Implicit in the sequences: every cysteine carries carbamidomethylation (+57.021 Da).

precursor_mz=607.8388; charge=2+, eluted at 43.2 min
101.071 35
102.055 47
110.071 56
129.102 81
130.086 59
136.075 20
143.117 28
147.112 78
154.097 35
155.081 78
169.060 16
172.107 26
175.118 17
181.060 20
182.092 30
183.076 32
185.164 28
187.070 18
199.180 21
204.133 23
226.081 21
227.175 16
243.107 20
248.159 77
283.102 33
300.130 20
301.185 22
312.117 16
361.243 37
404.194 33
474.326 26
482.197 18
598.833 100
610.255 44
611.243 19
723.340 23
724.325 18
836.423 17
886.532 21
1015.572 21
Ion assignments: {"y_1 +K": 147.112, "y_2 +T": 248.159, "y_3 +L": 361.243, "y_4 +L": 474.326, "y_8": 886.532, "y_9 +E": 1015.572, "y_1-H2O": 129.102, "y_1-NH3": 130.086, "b_2-H2O": 182.092, "b_2-NH3": 183.076, "b_3-NH3": 312.117, "b_5-H2O": 482.197, "b_6-H2O": 610.255, "b_6-NH3": 611.243, "b_7-H2O": 723.340, "b_7-NH3": 724.325, "b_8-H2O": 836.423, "a_1": 101.071, "a_2": 172.107, "precursor-H2O 2+": 598.833, "int EG-H2O": 169.060, "int EG": 187.070, "int LL-CO": 199.180, "int LL": 227.175, "int NQ": 243.107, "int GNQ": 300.130, "imm. E": 102.055}
Best match: QAEGNQLLLTK (99%)
Calculated mass: 1213.6667 Da; Error: -3.0 ppm; Matched intensity: 69%; Protein: BMA-ERL-1 (Bma-erl-1, A0A0J9Y9B3); Residues: 267-277; Protein's organism: Brugia malayi; Stretches of unproven order: Q1-A2, G4-L7

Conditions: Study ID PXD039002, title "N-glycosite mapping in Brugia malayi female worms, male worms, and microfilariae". Sample organism: Brugia malayi. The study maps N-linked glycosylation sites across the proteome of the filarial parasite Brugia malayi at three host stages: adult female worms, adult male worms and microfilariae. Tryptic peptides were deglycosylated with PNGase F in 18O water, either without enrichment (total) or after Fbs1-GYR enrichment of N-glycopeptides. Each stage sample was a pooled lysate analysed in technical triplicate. Experimental condition: material: microfilariae; time: microfilariae; treatment: PNGase F deglycosylation in 18O water; extract: total tryptic peptides (no enrichment). Digested with trypsin. The measurements used Q Exactive as the mass spectrometer and HCD for fragmentation.